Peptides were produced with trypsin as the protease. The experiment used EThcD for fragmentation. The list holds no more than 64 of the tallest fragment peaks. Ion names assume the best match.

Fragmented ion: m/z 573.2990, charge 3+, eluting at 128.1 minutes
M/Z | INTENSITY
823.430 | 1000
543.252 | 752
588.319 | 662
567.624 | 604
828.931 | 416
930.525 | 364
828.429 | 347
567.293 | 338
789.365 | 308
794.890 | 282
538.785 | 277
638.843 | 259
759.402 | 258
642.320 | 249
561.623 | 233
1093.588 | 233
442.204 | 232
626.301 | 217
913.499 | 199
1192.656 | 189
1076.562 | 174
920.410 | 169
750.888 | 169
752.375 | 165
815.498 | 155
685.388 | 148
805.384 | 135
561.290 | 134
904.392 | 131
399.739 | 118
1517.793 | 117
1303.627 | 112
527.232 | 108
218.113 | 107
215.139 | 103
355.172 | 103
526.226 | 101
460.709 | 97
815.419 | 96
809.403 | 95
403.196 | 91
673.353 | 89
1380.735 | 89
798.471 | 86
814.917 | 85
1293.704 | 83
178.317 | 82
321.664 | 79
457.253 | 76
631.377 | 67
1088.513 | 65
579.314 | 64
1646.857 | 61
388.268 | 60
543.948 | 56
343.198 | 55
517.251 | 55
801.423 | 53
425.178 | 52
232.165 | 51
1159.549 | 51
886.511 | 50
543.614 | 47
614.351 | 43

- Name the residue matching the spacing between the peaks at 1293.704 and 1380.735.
  The distance between the peaks is 87.031, which fits the residue mass of serine (S), 87.032.

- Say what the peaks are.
  c15^2+ = 823.430 | y5 = 543.252 | precursor-NH3^3+ = 567.624 | c9 = 930.525 | precursor-H2O^3+ = 567.293 | z7 = 789.365 | z15^2+ = 794.890 | c14^2+ = 759.402 | y6 = 642.320 | c10 = 1093.588 | y4 = 442.204 | z6 = 626.301 | b9 = 913.499 | c11 = 1192.656 | b10 = 1076.562 | y8 = 920.410 | b14^2+ = 750.888 | y14^2+ = 752.375 | c8 = 815.498 | b7 = 685.388 | y7 = 805.384 | z8 = 904.392 | c14 = 1517.793 | y12 = 1303.627 | z5 = 527.232 | y2 = 218.113 | b2 = 215.139 | y3 = 355.172 | y5-NH3 = 526.226 | y8^2+ = 460.709 | b15^2+ isotope = 815.419 | y7^2+ = 403.196 | c13 = 1380.735 | b8 = 798.471 | b15^2+ = 814.917 | c12 = 1293.704 | y6^2+ = 321.664 | c6 = 631.377 | z10 = 1088.513 | y9^2+ = 517.251 | y4-NH3 = 425.178 | c2 = 232.165 | z11 = 1159.549 | b6 = 614.351

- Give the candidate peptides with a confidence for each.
  ITTVQAAIDYVTSHQA - 99%

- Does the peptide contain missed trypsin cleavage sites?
  The peptide contains none.